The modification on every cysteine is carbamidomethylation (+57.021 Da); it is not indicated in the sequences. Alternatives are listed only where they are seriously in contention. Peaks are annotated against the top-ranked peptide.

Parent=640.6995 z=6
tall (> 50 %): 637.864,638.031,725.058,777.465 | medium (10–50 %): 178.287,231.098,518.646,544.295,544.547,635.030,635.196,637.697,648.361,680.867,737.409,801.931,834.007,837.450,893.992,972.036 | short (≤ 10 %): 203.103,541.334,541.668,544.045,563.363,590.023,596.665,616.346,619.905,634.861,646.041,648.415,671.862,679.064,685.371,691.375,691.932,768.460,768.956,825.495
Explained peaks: precursor-NH3 6+ 13C 638.031, precursor-NH3 6+ 637.864, b16 2+ 777.465, y19 3+ 725.058, precursor-H2O 6+ 637.697, y15 2+ 893.992, y17 2+ 972.036, y14 2+ 837.450, y13 2+ 801.931, y12 2+ 737.409, y11 2+ 680.867, b16 3+ 518.646, b17 2+ 834.007, internal TE 231.098, y17 3+ 648.361, b12 2+ 619.905, b14 2+ 691.932, b18 3+ 590.023, b11 2+ 563.363, b16-NH3 2+ 768.956, y18 3+ 691.375, y10 2+ 616.346, b17-NH3 2+ 825.495, internal TE-CO 203.103, b13 2+ 648.415, y11-H2O 2+ 671.862, b16-H2O 2+ 768.460
Best candidate: GLAHPLKPVVLLGSNGLTEGVLAEIEQALEHHE[+14.0157]LIK
Estimated confidence: 15%
Not ruled out: GLAHPLKPVVLLGSNGLTEGVLAEIEQALE[+14.0157]HHELIK, probability 15%
Same sequence; the site is what is uncertain.
Measured neutral mass: 3838.153 Da

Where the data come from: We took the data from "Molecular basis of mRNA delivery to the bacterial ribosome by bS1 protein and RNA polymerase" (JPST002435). This one is from Escherichia coli. Conditions of this sample: fraction: peptide SEC fraction 5. Digestion was done with trypsin. Instrument and fragmentation method: Orbitrap Fusion Lumos, HCD.